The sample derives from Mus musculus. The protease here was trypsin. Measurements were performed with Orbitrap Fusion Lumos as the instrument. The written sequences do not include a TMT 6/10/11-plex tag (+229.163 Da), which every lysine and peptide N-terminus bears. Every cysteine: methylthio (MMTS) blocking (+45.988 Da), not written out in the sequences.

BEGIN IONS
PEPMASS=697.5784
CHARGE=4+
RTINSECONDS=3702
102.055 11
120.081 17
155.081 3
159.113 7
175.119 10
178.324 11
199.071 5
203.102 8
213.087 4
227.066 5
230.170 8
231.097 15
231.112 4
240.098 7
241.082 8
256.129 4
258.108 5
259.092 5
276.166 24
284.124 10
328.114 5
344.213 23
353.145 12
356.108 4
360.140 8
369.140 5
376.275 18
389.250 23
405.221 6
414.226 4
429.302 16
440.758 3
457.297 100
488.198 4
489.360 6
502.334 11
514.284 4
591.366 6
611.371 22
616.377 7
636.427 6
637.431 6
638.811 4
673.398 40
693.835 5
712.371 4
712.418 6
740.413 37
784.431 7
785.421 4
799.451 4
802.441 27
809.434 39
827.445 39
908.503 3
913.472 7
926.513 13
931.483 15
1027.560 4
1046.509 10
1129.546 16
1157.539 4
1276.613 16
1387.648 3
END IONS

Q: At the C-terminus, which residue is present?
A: The residue is arginine (R).

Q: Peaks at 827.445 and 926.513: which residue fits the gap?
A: The gap equals 99.068 and corresponds to valine (V), which has a residue mass of 99.068.

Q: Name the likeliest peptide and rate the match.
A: NIPGESVTEEQFT[Phospho]DEEGNLITR
Conf.: 0.99

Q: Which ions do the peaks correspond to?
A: {"E immonium": 102.055, "F immonium": 120.081, "int(PG)": 155.081, "y1": 175.119, "int(TE-CO)": 203.102, "int(TE-H2O)": 213.087, "whole tag": 230.170, "int(TE)": 231.097, "int(EQ-H2O)": 240.098, "int(EE-H2O)": 241.082, "int(EQ)": 258.108, "int(EE)": 259.092, "y2": 276.166, "int(PGE)": 284.124, "b1": 344.213, "int(TEE)": 360.140, "y3": 389.250, "a2": 429.302, "b2": 457.297, "int(TEEQ)": 488.198, "y4": 502.334, "b4": 611.371, "y5": 616.377, "y11-H3PO4++": 638.811, "y6": 673.398, "a5": 712.418, "b5": 740.413, "y7-H2O": 784.431, "y7-NH3": 785.421, "a6": 799.451, "y7": 802.441, "b6-H2O": 809.434, "b6": 827.445, "b7-H2O": 908.503, "y8-H2O": 913.472, "b7": 926.513, "y8": 931.483, "b8": 1027.560, "y9": 1046.509, "y10-H3PO4": 1129.546, "y11-H3PO4": 1276.613}

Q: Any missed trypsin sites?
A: There are none.

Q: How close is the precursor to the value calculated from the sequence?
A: We calculate m/z 697.5785, so the error is -0.2 ppm.